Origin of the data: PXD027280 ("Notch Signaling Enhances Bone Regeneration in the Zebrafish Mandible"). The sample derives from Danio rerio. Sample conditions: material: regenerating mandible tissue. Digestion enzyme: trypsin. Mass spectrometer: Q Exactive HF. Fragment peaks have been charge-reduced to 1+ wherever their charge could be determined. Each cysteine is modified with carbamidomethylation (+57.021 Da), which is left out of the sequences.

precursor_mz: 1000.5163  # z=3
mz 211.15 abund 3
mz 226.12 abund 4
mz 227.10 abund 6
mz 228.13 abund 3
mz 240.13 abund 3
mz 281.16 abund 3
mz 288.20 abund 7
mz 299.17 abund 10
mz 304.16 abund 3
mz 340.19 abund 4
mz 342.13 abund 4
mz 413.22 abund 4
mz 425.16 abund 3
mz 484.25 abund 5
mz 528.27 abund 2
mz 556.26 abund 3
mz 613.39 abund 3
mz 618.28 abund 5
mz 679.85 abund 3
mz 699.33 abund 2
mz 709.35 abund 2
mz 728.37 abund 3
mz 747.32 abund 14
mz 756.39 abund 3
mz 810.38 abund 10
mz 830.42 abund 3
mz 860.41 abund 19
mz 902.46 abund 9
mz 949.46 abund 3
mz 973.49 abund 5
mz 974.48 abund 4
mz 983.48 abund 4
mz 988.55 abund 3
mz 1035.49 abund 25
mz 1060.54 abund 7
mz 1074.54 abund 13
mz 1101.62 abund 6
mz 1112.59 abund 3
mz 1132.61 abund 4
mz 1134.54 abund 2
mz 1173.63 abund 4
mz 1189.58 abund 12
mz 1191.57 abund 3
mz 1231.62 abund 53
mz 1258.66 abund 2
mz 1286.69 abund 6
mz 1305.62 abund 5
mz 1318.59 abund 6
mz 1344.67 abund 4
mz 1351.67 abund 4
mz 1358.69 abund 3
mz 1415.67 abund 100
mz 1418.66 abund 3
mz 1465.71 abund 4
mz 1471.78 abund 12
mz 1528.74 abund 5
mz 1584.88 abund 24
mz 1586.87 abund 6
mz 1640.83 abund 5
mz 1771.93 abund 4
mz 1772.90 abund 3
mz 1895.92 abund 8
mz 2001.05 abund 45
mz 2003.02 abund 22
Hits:
1. NAINAPLLHTSPELLPEDTLLEENAER	99%
Calculated monoisotopic mass: 2998.5247 Da
Intensity explained: 49%
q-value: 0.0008
Species: Danio rerio
Precursor neutral mass: 2998.527 Da
Assignments: 211.15: int. PL; 227.10: int. PE; 228.13: int. IN; 281.16: b3-H2O; 299.17: b3; 304.16: y2; 340.19: int. PEL; 342.13: int. PED; 413.22: b4; 484.25: b5; 556.26: int. PEDTL; 618.28: y5; 679.85: b13(2+); 699.33: y12-H2O(2+); 747.32: y6; 860.41: y7; 973.49: y8; 1074.54: y9; 1132.61: b11; 1189.58: y10; 1258.66: y22(2+); 1318.59: y11; 1358.69: b13; 1415.67: y12; 1471.78: b14; 1528.74: y13; 1584.88: b15